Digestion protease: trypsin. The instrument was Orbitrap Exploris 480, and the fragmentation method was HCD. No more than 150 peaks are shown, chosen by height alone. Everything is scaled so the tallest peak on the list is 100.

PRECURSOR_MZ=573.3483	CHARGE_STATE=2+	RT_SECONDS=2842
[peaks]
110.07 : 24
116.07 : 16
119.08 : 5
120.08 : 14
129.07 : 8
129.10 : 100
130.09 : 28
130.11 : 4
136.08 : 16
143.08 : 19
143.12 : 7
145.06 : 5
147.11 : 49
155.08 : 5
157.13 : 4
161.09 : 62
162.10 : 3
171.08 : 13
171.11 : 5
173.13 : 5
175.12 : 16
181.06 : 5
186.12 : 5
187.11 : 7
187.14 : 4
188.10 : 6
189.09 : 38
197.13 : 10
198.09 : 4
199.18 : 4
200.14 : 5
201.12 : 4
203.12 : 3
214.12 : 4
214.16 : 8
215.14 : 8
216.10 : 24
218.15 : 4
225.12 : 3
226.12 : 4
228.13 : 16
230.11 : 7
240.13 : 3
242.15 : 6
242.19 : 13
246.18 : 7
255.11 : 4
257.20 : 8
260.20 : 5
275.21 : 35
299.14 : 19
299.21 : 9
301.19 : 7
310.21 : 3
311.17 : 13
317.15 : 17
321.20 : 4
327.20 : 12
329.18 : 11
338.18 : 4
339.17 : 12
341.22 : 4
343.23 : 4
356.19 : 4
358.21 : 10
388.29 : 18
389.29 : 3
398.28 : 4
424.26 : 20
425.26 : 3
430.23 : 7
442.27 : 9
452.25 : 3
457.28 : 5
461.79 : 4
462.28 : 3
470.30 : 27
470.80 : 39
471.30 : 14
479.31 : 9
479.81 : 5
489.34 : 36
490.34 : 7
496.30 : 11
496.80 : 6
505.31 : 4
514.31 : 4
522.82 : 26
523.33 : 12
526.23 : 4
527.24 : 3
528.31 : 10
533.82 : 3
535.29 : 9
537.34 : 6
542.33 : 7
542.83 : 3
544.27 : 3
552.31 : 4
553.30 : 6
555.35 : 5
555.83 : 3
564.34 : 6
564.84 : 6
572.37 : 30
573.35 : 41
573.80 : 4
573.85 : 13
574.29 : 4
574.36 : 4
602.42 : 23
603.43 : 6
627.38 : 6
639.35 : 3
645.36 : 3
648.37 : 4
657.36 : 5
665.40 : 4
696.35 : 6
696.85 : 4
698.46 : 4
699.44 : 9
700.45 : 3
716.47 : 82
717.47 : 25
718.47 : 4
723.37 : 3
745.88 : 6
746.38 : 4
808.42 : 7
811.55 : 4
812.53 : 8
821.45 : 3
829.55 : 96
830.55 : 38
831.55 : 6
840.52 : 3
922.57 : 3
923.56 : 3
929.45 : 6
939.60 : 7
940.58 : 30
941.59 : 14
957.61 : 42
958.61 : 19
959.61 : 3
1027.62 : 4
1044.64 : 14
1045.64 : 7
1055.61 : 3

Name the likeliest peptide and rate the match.
TSQLNLTLKK (99%)

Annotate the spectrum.
129.10 (y1-H2O), 130.09 (y1-NH3), 130.11 (y1-H2O iso1), 147.11 (y1), 161.09 (a2), 162.10 (a2 iso1), 171.08 (b2-H2O), 187.14 (internal-LT-CO), 188.10 (internal-SQ-CO), 189.09 (b2), 197.13 (internal-LT-H2O), 198.09 (internal-SQ-H2O), 200.14 (internal-LN-CO), 214.16 (internal-QL-CO), 215.14 (internal-LT), 216.10 (internal-SQ), 228.13 (internal-LN), 242.15 (internal-QL), 242.19 (internal-LK), 257.20 (y2-H2O), 275.21 (y2), 299.14 (b3-H2O), 311.17 (internal-SQL-H2O), 317.15 (b3), 329.18 (internal-SQL), 341.22 (internal-LNL), 343.23 (internal-TLK), 356.19 (internal-QLN), 388.29 (y3), 389.29 (y3 iso1), 430.23 (b4), 442.27 (internal-LNLT), 470.30 (y8-H2O^2+), 470.80 (y8-NH3^2+), 471.30 (y8-NH3^2+ iso1), 479.31 (y8^2+), 479.81 (y8^2+ iso1), 489.34 (y4), 490.34 (y4 iso1), 514.31 (y9-NH3^2+), 522.82 (y9^2+), 523.33 (y9^2+ iso1), 527.24 (b5-NH3), 544.27 (b5), 564.34 (prec-H2O^2+), 573.35 (prec^2+), 573.85 (prec^2+ iso1), 574.36 (prec^2+ iso2), 602.42 (y5), 603.43 (y5 iso1), 639.35 (b6-H2O), 657.36 (b6), 698.46 (y6-H2O), 699.44 (y6-NH3), 700.45 (y6-NH3 iso1), 716.47 (y6), 717.47 (y6 iso1), 718.47 (y6 iso2), 811.55 (y7-H2O), 812.53 (y7-NH3), 829.55 (y7), 830.55 (y7 iso1), 831.55 (y7 iso2), 939.60 (y8-H2O), 940.58 (y8-NH3), 941.59 (y8-NH3 iso1), 957.61 (y8), 958.61 (y8 iso1), 959.61 (y8 iso2), 1027.62 (y9-NH3), 1044.64 (y9), 1045.64 (y9 iso1)